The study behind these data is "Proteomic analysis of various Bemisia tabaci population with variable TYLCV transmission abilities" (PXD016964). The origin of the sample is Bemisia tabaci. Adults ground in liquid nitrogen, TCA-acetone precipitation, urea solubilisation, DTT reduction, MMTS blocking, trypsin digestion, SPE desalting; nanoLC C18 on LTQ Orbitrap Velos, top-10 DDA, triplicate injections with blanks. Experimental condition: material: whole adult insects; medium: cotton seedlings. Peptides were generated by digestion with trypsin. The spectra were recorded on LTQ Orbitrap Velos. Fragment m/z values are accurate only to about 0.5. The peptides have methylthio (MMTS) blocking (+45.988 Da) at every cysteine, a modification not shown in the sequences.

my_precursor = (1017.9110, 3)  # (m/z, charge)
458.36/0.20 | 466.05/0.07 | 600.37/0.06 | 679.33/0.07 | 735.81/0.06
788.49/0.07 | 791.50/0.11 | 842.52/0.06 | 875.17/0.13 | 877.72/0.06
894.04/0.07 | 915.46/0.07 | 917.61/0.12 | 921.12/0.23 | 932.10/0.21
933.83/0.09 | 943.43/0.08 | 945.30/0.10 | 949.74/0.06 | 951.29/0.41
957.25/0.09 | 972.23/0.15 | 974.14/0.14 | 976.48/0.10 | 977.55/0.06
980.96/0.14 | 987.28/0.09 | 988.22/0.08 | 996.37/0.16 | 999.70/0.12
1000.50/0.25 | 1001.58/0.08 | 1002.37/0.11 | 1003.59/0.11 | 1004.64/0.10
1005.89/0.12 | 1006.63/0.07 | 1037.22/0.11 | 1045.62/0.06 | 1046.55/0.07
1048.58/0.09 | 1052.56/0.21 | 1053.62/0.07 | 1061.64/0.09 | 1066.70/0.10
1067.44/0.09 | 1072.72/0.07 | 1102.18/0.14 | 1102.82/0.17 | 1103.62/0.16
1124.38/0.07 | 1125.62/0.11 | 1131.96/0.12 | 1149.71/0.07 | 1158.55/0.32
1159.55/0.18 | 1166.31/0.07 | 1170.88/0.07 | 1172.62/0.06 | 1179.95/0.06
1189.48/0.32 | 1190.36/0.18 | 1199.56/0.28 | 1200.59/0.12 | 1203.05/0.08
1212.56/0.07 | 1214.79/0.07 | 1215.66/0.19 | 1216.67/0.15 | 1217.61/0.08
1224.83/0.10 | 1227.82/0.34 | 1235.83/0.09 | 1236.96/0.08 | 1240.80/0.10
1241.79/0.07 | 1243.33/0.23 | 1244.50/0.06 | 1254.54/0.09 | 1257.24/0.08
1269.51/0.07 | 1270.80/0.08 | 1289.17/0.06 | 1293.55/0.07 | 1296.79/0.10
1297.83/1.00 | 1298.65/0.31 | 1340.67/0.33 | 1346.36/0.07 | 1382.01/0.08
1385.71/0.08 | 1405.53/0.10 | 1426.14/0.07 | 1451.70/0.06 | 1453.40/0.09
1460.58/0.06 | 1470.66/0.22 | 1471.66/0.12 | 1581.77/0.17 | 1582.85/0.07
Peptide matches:
1. QPLPPAALAAMQPALPVSVFPQQQIPITK [very likely]
Formula: C142H231N35O37S
Calculated mass: 3050.6991 Da
Precursor mass error: +4.0 ppm
Explained intensity: 33%
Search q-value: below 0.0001
Protein's organism: Bemisia tabaci
Neutral mass: 3050.711 Da
Residues the ladder does not order: Q1-A6, A7-L8, M11-Q12, P13-A14, P16-V17, P21-I25, I27-K29
Ion assignments: 1052.56 [y9+]; 1199.56 [y10+]; 600.37 [y10++]; 1298.65 [y11+]; 1385.71 [y12+]; 1581.77 [y14+]; 791.50 [y14++]; 932.10 [y17++]; 1061.64 [y19++]; 1224.83 [y23++]; 788.49 [b8+]; 679.33 [b14++]; 1470.66 [b15+]; 735.81 [b15++]; 1000.50 [b20++]; 1297.83 [b25++]; 1346.36 [b26++]; 1269.51 [b13-NH3+]; 1189.48 [b12+ or y22++]; 1453.40 [b28++ or y28-H2O++]; 1053.62 [y9+ isotope]; 1200.59 [y10+ isotope]; 1471.66 [b15+ isotope]; 1582.85 [y14+ isotope]